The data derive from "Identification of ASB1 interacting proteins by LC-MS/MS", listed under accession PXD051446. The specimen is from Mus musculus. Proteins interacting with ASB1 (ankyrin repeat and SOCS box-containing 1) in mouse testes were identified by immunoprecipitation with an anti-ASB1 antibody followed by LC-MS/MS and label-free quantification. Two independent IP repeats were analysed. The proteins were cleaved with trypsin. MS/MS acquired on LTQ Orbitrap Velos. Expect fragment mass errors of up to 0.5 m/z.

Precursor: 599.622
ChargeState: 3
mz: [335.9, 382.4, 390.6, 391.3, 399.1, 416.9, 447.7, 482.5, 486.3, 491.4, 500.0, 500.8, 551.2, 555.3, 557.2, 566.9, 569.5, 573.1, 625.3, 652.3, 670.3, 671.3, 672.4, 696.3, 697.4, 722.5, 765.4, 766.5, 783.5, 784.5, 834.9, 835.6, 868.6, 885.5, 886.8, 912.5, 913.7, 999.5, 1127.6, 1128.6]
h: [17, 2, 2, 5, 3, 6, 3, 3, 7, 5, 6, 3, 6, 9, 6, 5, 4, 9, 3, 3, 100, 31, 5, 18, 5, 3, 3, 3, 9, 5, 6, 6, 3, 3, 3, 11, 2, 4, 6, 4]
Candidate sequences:
1. KPQAEAASESQPSSHSR (very strong, 99%)
PTMs: none; Monoisotopic mass: 1795.8449 Da; Explained intensity: 74%; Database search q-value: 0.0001; Protein match: TEX13 family member D (Tex13d, A0A0G2JGA3); Protein's organism: Mus musculus
Identified fragments: {"335.9": "y6++", "486.3": "y4", "555.3": "y5-H2O or b11-H2O++", "625.3": "b6", "652.3": "y6-H2O", "670.3": "y6", "671.3": "y6 M+1", "696.3": "b7", "697.4": "b7 M+1", "722.5": "y14++", "765.4": "b8-H2O", "783.5": "b8", "784.5": "b8 M+1", "834.9": "y16++", "885.5": "y8", "912.5": "b9", "913.7": "b9 M+1", "999.5": "b10", "1127.6": "b11", "1128.6": "b11 M+1"}